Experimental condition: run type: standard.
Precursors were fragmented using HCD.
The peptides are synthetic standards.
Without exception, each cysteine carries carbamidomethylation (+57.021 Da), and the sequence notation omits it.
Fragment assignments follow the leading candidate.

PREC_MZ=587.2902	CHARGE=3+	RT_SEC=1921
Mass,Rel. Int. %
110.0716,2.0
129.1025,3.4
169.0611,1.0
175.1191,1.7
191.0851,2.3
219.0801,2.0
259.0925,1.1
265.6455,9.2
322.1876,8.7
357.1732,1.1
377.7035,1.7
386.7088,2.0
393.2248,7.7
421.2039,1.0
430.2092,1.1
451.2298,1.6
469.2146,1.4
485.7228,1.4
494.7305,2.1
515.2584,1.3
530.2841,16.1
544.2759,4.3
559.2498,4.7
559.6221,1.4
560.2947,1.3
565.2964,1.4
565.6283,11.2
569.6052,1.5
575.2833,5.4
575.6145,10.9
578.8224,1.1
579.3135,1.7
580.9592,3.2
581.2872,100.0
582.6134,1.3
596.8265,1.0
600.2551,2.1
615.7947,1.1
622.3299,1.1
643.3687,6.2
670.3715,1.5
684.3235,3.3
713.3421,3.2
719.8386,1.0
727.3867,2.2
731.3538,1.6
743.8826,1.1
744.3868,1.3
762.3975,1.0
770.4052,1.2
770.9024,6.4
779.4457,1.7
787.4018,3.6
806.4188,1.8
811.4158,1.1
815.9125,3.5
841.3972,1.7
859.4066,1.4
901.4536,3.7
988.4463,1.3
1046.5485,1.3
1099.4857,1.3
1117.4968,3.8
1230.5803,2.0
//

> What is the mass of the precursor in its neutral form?
1758.849 Da, i.e. (m/z − 1.00728) × 3.

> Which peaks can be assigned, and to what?
175.1191 y1; 322.1876 y2; 393.2248 y3; 530.2841 y4; 265.6455 y4++; 643.3687 y5; 386.7088 y6++; 901.4536 y7; 451.2298 y7++; 515.2584 y8++; 743.8826 y12++; 787.4018 y13++; 815.9125 y14++; 544.2759 y14+++; 731.3538 b7; 859.4066 b8; 430.2092 b8++; 988.4463 b9; 494.7305 b9++; 1117.4968 b10; 559.2498 b10++; 1230.5803 b11; 615.7947 b11++; 684.3235 b12++; 719.8386 b13++; 377.7035 y6-H2O++; 169.0611 b2-H2O; 469.2146 b5-H2O; 600.2551 b6-H2O; 713.3421 b7-H2O; 357.1732 b7-H2O++; 841.3972 b8-H2O; 421.2039 b8-H2O++; 485.7228 b9-H2O++; 1099.4857 b10-H2O; 581.2872 p-H2O+++; 259.0925 EE internal; 110.0716 H immonium; 744.3868 y12++ M+1

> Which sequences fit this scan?
1. EGSGRMLQEEIHAFR (0.99)